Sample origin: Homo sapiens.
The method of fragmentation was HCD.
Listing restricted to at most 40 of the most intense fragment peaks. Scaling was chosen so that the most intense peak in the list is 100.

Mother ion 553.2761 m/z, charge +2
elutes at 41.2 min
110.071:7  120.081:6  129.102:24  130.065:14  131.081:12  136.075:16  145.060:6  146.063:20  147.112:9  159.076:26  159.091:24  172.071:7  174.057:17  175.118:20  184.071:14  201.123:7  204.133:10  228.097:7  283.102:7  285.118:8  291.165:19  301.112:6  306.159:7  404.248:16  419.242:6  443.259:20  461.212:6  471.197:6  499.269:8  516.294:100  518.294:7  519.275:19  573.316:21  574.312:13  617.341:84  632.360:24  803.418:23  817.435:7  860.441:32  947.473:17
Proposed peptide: TGSGWTPLMR
Assignment confidence: 99%
Lower-ranked matches: none in contention
Molecular formula: C48H76N14O14S
Mass error: -0.9 ppm
Share of listed intensity explained: 55%
Backbone bonds with an ion: 8 of 9
Taxon: Homo sapiens
Precursor neutral mass: 1104.538 Da
Residues whose order the peaks leave open: T1-G2
Peak assignments: 516.29 -> y4; 617.34 -> y5; 860.44 -> y7; 159.08 -> b2; 159.09 -> immonium W; 803.42 -> y6; 175.12 -> y1; 947.47 -> y8; 131.08 -> a2; 285.12 -> b4-H2O; 499.27 -> y4-NH3; 228.10 -> b3-H2O; 306.16 -> y2; 145.06 -> internal GS; 471.20 -> b5-H2O; 419.24 -> y3